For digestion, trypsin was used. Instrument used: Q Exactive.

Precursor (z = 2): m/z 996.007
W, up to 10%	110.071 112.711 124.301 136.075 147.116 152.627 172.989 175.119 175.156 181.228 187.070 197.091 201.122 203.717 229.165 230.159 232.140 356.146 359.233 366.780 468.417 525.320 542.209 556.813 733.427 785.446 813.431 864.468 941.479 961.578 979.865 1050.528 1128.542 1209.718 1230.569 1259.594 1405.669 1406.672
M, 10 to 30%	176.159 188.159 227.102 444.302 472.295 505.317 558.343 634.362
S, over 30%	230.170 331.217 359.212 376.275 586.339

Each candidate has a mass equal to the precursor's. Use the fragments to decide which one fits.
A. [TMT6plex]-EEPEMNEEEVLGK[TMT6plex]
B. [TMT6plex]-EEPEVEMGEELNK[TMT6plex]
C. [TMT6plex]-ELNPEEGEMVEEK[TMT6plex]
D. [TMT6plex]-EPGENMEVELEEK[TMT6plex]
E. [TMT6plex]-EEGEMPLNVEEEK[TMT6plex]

C

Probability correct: 99%
Matched peaks: {"187.070": "internal EG", "227.102": "internal PE", "230.170": "intact tag", "331.217": "a(1)", "356.146": "internal PEE", "359.212": "b(1)", "376.275": "y(1)", "444.302": "a(2)", "472.295": "b(2)", "505.317": "y(2)", "542.209": "internal PEEGE", "558.343": "a(3)", "586.339": "b(3)", "634.362": "y(3)", "733.427": "y(4)", "864.468": "y(5)", "941.479": "b(6)", "1050.528": "y(7)", "1405.669": "y(10)", "1406.672": "y(10)+i"}